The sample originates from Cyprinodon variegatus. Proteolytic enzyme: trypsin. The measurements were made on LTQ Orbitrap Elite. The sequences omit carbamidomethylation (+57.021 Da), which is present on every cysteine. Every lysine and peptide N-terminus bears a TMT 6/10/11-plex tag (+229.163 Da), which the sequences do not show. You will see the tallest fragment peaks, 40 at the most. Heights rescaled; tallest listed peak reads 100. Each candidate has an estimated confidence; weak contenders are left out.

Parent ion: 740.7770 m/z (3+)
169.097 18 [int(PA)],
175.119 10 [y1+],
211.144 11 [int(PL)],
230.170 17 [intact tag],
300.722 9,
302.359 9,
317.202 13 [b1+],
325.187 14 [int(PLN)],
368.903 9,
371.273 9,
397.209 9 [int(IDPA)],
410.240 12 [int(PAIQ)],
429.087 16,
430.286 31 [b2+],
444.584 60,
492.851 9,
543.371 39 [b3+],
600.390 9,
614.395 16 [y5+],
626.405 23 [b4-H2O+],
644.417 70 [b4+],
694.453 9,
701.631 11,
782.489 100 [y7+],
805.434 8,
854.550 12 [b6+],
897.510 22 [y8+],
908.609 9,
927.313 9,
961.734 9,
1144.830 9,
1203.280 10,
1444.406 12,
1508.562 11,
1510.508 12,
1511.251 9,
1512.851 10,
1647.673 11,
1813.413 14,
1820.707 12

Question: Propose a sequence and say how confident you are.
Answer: SLLTPLNLEIDPAIQVVR (prob. 0.99)

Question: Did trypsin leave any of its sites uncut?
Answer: No, none.